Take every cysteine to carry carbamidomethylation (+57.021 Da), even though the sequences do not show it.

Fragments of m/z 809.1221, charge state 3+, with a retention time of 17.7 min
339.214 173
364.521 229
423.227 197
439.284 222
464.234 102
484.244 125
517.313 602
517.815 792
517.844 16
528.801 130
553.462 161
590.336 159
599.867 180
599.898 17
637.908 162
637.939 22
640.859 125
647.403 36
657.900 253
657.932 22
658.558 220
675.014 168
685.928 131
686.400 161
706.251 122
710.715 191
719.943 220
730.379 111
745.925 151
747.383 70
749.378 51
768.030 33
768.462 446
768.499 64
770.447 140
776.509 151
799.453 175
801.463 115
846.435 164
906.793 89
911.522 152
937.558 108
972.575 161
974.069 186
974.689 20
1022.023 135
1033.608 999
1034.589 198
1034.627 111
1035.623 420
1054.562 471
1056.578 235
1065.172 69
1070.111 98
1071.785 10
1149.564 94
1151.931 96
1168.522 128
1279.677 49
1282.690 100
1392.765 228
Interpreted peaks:
* 768.462 = y7+
* 1033.608 = y10+
* 517.313 = y10++
* 686.400 = y14++
* 972.575 = y20++
* 747.383 = b8+
* 1054.562 = b11+
* 1279.677 = b14+
* 1392.765 = b15+
* 464.234 = b5-H2O+
Peptide: HGSSIPPAPPLPGAIPPAPPLNLSK
Assignment confidence: fairly high
Modified residues: none
Chemical formula: C113H181N29O30
Monoisotopic mass: 2424.3529 Da
Precursor error: -3.5 ppm
Observed mass: 2424.344 Da
Residues whose order the peaks leave open: H1-I5, P6-A8, P9-L11, P12-A14, P16-A18, P19-K25

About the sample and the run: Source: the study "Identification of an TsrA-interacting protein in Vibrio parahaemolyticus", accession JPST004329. Conditions of this sample: organism: Vibrio parahaemolyticus; strain: RIMD2210633. Digestion was done with trypsin.